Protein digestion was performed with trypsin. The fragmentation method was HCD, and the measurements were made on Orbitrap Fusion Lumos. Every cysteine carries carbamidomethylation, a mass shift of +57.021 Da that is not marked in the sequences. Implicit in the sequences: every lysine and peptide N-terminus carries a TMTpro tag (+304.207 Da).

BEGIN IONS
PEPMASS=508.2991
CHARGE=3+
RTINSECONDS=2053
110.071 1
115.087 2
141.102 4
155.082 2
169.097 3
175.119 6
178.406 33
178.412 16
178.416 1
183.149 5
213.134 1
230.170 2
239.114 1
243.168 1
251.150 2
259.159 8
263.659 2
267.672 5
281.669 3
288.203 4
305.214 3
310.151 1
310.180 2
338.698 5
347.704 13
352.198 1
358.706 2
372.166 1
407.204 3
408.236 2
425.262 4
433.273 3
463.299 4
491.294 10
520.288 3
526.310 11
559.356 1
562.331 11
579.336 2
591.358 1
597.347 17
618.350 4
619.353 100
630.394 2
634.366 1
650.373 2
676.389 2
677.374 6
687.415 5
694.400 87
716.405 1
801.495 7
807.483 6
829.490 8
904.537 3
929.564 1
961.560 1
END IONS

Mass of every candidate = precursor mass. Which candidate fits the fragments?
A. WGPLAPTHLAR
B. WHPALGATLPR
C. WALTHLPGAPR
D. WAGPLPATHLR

Select D (WAGPLPATHLR). b and y ions with a match: 6 for A, 2 for B, 4 for C and 18 for D.

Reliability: confident, 99%
Peak identities: 110.07 [imm. H]; 141.10 [int. PA-CO]; 155.08 [int. GP]; 169.10 [int. PA]; 175.12 [y1]; 213.13 [y3 2+]; 239.11 [int. TH]; 251.15 [int. HL]; 263.66 [y4 2+]; 288.20 [y2]; 305.21 [intact tag]; 310.15 [int. ATH]; 338.70 [y6-H2O 2+]; 347.70 [y6 2+]; 352.20 [int. THL]; 407.20 [int. PATH]; 408.24 [y3-NH3]; 425.26 [y3]; 463.30 [a1]; 491.29 [b1]; 520.29 [int. PATHL]; 526.31 [y4]; 562.33 [b2]; 579.34 [y5-H2O]; 591.36 [a3]; 597.35 [y5]; 618.35 [b9 2+]; 619.35 [b3]; 676.39 [y6-H2O]; 677.37 [y6-NH3]; 694.40 [y6]; 716.41 [b4]; 801.50 [a5]; 807.48 [y7]; 829.49 [b5]; 904.54 [y8]; 961.56 [y9]